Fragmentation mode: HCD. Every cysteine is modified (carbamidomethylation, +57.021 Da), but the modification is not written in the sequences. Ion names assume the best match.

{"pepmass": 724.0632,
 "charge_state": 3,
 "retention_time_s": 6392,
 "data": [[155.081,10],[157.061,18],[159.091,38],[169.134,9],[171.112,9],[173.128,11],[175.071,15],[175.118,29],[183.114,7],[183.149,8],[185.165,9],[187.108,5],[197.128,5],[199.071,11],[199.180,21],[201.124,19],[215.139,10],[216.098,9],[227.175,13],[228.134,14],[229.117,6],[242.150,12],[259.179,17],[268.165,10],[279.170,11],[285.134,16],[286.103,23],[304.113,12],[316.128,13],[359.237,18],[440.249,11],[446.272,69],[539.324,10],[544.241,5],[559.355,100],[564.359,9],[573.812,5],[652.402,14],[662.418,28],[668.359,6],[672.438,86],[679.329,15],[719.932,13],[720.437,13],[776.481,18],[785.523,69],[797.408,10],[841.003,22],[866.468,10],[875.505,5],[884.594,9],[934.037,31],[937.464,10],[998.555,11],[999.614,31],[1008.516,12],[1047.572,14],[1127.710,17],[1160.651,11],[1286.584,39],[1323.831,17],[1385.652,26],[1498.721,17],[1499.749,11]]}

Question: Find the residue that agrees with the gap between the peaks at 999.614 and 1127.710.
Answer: Measured gap 128.096 versus residue mass 128.095: a match to lysine (K).

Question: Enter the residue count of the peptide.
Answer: Residues: 19.

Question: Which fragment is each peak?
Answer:
- 157.06: b2-H2O
- 159.09: immonium W
- 169.13: internal PV-CO
- 173.13: internal LS-CO
- 175.07: b2
- 175.12: y1
- 183.11: internal LS-H2O
- 197.13: internal PV
- 199.18: internal LI-CO
- 201.12: internal LS
- 227.18: internal LI
- 229.12: internal LD
- 286.10: b3-H2O
- 304.11: b3
- 316.13: internal EW
- 359.24: y3
- 440.25: internal DPVK
- 446.27: y4
- 544.24: internal WELD
- 559.36: y5
- 564.36: y10++
- 652.40: internal PVKDVL
- 662.42: y12++
- 672.44: y6
- 719.93: y13++
- 720.44: y13++ isotope
- 776.48: y14++
- 785.52: y7
- 797.41: b14-H2O++
- 841.00: y15++
- 884.59: y8
- 934.04: y16++
- 999.61: y9
- 1127.71: y10
- 1286.58: b11
- 1323.83: y12
- 1385.65: b12
- 1498.72: b13

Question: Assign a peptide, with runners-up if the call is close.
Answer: SSEWELDPVKDVLILSALR [99%]

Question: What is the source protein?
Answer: Interferon-induced protein 44 (IFI44, Q8TCB0), residues 393 to 411.